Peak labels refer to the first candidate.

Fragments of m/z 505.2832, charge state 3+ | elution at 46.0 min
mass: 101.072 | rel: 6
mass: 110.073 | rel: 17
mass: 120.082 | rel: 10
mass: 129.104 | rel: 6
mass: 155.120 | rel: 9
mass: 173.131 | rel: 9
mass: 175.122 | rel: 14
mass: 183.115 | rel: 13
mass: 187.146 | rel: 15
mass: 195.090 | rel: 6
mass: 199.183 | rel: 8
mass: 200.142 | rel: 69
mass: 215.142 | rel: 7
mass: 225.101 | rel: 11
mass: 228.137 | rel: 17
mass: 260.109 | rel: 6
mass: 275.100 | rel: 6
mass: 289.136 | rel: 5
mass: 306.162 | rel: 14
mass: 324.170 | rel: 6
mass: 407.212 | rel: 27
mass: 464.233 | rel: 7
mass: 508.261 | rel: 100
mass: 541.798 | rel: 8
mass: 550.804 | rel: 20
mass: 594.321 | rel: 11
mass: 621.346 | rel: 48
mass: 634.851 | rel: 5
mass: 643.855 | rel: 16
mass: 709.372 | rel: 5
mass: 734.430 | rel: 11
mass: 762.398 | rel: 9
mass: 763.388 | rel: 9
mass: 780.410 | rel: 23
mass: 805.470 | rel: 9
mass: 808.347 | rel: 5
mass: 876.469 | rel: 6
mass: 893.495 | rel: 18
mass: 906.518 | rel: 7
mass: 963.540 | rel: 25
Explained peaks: 508.261 (y(4)) | 200.142 (a(2)) | 621.346 (y(5)) | 407.212 (y(3)) | 963.540 (y(9)) | 780.410 (b(8)) | 550.804 (y(10)^2) | 893.495 (b(9)) | 110.073 (imm H) | 228.137 (b(2)) | 643.855 (y(12)^2) | 187.146 (int IT-28) | 175.122 (y(1)) | 306.162 (y(2)) | 594.321 (y(11)^2) | 734.430 (y(6)) | 225.101 (int SH) | 763.388 (b(8)-17) | 805.470 (y(7)) | 762.398 (b(8)-18) | 541.798 (y(10)-18^2) | 215.142 (int IT) | 906.518 (y(8)) | 324.170 (int VSH) | 876.469 (b(9)-17) | 195.090 (int HG) | 289.136 (y(2)-17) | 634.851 (y(12)-18^2) | 709.372 (b(7))
Leading candidate: NLVSHGTALITTMR - secure
Modifications: none
Formula: C64H112N20O20S
Monoisotopic mass: 1512.8082 Da
Precursor mass error: +12.9 ppm
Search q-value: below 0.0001
Order not shown by the fragments: N1-L2

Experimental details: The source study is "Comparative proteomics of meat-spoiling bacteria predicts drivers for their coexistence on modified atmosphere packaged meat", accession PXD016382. Experimental condition: material: bacterial cells; medium: meat simulation medium; time: exponential growth phase. Digestion enzyme: trypsin. Acquisition: HCD on Q Exactive HF-X.